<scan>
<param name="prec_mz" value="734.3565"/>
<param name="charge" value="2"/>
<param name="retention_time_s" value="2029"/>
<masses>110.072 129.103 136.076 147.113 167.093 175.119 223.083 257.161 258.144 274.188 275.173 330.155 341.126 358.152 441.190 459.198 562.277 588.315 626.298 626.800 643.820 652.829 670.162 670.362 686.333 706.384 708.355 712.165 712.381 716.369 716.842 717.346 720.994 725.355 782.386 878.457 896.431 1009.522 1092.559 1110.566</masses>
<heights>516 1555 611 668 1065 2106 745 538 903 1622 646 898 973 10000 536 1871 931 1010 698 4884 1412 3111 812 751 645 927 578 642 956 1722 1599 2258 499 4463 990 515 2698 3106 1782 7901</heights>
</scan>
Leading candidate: YH[Carbamidomethyl]TINGHNAEVR
Probability: 75%
Could also be: anything else (25%)
Observed mass: 1466.698 Da
Explained peaks: {"b_2": 358.152, "y_10": 1110.566, "y_11^2+": 652.829, "y_9": 1009.522, "y_8": 896.431, "y_1": 175.119, "b_3": 459.198, "y_10-18": 1092.559, "y_2": 274.188, "y_11-18^2+": 643.820, "y_5": 588.315, "y_7": 782.386, "a_2": 330.155, "b_5": 686.333, "immonium Y": 136.076, "y_6-17": 708.355, "y_2-17": 257.161, "b_3-18": 441.190, "immonium H": 110.072}

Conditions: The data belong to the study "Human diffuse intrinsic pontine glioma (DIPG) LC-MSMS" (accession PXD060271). The sample was taken from Homo sapiens. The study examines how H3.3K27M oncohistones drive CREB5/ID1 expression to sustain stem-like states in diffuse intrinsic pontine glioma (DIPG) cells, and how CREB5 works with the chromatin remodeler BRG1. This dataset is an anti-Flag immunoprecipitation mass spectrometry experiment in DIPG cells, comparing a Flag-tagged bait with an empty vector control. Cleavage enzyme: trypsin. MS instrument: Q Exactive HF | fragmentation: HCD.